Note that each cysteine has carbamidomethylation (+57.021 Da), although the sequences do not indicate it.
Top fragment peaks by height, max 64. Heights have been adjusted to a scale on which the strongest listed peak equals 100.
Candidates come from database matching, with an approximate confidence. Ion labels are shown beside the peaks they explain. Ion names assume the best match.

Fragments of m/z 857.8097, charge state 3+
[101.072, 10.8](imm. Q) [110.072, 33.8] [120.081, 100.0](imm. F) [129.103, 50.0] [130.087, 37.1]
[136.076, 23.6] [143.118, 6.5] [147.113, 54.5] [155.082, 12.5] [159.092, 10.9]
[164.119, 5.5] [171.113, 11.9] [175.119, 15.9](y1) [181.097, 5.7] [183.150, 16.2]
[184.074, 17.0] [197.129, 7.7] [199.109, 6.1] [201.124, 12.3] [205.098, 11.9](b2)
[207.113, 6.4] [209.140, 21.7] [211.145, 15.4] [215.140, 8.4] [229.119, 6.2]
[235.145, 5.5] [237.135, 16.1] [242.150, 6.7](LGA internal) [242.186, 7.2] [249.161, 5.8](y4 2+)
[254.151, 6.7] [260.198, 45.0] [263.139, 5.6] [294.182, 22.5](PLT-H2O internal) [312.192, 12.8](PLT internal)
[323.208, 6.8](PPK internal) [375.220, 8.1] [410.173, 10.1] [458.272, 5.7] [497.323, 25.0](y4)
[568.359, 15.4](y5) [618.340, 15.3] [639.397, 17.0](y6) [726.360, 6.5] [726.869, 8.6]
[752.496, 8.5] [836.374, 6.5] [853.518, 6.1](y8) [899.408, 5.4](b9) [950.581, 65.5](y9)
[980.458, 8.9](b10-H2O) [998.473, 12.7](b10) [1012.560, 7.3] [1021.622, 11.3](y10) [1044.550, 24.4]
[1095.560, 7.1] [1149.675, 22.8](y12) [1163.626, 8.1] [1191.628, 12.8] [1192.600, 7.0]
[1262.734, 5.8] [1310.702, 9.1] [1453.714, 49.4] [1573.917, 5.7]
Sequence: FGSQAGFGFVPLTLGAAPTLAAPPKR (90%)
Molecular formula: C121H187N31O31; Monoisotopic mass: 2570.4009 Da; Mass error: +2.5 ppm; Share of listed intensity explained: 37%; Bonds covered: 11 of 25; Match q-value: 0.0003; Source protein: protein-tyrosine-phosphatase (NCU06252, Q7SB61); Protein positions: 682-707

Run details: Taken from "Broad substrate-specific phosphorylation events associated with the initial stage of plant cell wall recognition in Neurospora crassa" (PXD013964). This sample is of Neurospora crassa origin. Sample details: strain: FGSC 2489; genotype: wild type; medium: Vogel's salts, pre-grown on 2% sucrose; treatment: cellobiose; dose: 0.5%; time: 2 minute. The enzyme used for digestion was trypsin. The mass spectrometer used for acquisition was Q Exactive.